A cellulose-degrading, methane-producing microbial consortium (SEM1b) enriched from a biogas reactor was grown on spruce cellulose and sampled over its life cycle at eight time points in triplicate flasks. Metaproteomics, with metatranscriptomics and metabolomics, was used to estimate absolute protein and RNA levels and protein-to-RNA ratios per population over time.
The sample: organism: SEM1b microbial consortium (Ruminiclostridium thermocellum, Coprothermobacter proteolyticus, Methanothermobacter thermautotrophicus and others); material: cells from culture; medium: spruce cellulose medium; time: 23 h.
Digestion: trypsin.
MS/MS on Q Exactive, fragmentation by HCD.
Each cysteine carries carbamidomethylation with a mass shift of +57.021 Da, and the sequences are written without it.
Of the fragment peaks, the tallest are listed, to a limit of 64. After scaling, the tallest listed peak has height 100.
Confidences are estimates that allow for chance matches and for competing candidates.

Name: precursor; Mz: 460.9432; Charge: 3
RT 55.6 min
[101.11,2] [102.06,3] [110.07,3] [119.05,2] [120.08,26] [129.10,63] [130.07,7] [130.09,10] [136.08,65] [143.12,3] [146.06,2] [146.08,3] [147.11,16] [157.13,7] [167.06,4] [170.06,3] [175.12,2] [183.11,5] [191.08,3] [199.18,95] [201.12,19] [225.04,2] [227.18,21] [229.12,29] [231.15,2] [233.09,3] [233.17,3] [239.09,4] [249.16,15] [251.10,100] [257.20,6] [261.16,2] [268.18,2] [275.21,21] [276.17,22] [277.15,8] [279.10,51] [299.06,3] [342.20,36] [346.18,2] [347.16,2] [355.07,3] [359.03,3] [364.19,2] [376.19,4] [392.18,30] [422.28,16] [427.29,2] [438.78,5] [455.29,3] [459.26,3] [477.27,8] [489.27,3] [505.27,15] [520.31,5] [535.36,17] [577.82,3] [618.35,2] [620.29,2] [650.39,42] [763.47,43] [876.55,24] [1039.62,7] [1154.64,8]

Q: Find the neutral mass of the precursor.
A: 1379.808 Da, from (m/z − 1.00728) × 3.

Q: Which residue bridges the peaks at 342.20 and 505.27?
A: For a gap of 163.07, the match is tyrosine (Y), with residue mass 163.06.

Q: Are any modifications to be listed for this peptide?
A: The answer is no.

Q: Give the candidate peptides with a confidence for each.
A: IIDYLIDLFKK [0.99]

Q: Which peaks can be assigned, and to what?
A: imm. K 101.11, imm. F 120.08, y1-H2O 129.10, y1-NH3 130.09, imm. Y 136.08, y1 147.11, a2 199.18, int ID-CO 201.12, b2 227.18, int ID 229.12, int LF-CO 233.17, int YL-CO 249.16, int DY-CO 251.10, y2-H2O 257.20, int LF 261.16, y4 2+ 268.18, y2 275.21, int FK 276.17, int YL 277.15, int DY 279.10, b3 342.20, int DLF 376.19, int IDY 392.18, y3 422.28, y7 2+ 438.78, int LIDL 455.29, a4 477.27, int IDLF 489.27, b4 505.27, y8 2+ 520.31, y4 535.36, y9 2+ 577.82, b5 618.35, y5 650.39, y6 763.47, y7 876.55, y8 1039.62, y9 1154.64

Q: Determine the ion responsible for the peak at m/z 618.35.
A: What appears at m/z 618.35 is b5, namely the first 5 residues (IIDYL), charge 1+.